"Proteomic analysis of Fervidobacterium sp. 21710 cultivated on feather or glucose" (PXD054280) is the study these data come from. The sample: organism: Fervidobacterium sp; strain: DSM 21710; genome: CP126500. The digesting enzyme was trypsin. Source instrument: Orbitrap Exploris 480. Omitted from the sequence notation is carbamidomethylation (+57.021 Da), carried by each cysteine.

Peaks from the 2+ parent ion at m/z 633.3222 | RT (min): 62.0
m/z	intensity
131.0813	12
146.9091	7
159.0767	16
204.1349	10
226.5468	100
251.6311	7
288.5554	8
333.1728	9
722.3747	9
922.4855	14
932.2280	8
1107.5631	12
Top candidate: TGGGASLEFLEGK, 90%
Mods: none
Elemental formula: C55H88N14O20
Calculated monoisotopic mass: 1264.6299 Da
Precursor mass error: -0.1 ppm
Share of listed intensity explained: 39%
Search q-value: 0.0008
Precursor neutral mass: 1264.630 Da
Cleavage: one end was not made by the enzyme
Annotated peaks:
- a2, 131.0813
- b2, 159.0767
- y2, 204.1349
- y3, 333.1728
- y6, 722.3747
- y8, 922.4855
- y11, 1107.5631